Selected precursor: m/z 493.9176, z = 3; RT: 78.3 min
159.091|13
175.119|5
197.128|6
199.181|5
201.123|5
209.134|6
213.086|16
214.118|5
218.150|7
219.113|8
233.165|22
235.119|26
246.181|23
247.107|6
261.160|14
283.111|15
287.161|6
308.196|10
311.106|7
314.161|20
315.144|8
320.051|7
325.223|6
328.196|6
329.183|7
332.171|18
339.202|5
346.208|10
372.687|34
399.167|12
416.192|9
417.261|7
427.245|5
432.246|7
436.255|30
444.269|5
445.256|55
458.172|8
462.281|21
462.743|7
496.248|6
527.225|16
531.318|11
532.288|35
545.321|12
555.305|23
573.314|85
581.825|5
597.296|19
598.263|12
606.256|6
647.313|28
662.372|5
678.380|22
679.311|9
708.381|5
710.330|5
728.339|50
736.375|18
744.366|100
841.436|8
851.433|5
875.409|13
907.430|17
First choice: HPPIQYPDWQAK
Reliability: 99%
Mods: none | Elemental formula: C70H98N18O18 | Precursor error: +0.2 ppm | Source protein: Myo-inositol-1-phosphate synthase GAPDH-like domain-containing protein (aq_1763, O67641) | Neutral mass: 1478.731 Da | Residues whose order the peaks leave open: H1-P2, A11-K12
Interpreted peaks: 218.150 = y2 | 346.208 = y3 | 532.288 = y4 | 647.313 = y5 | 744.366 = y6 | 372.687 = y6++ | 907.430 = y7 | 235.119 = b2 | 332.171 = b3 | 445.256 = b4 | 573.314 = b5 | 287.161 = b5++ | 736.375 = b6 | 201.123 = y2-NH3 | 328.196 = y3-H2O | 329.183 = y3-NH3 | 314.161 = b3-H2O | 427.245 = b4-H2O | 555.305 = b5-H2O | 417.261 = a4 | 545.321 = a5 | 708.381 = a6 | 213.086 = internal PD | 308.196 = internal PPI | 315.144 = internal WQ | 339.202 = internal PIQ | 399.167 = internal PDW | 436.255 = internal PPIQ | 527.225 = internal PDWQ | 598.263 = internal PDWQA | 159.091 = immonium W

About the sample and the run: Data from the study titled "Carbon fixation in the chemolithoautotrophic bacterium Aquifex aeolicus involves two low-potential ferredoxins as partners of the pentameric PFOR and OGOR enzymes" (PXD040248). Source organism: Aquifex aeolicus. Experimental condition: strain: VF5; material: cells; medium: SME mineral medium with thiosulfate under H2/CO2; time: late exponential phase; extract: total protein extract (5% SDS), S-Trap digestion. Proteins were subjected to digestion with trypsin. Precursors were fragmented using HCD; instrument: Q Exactive.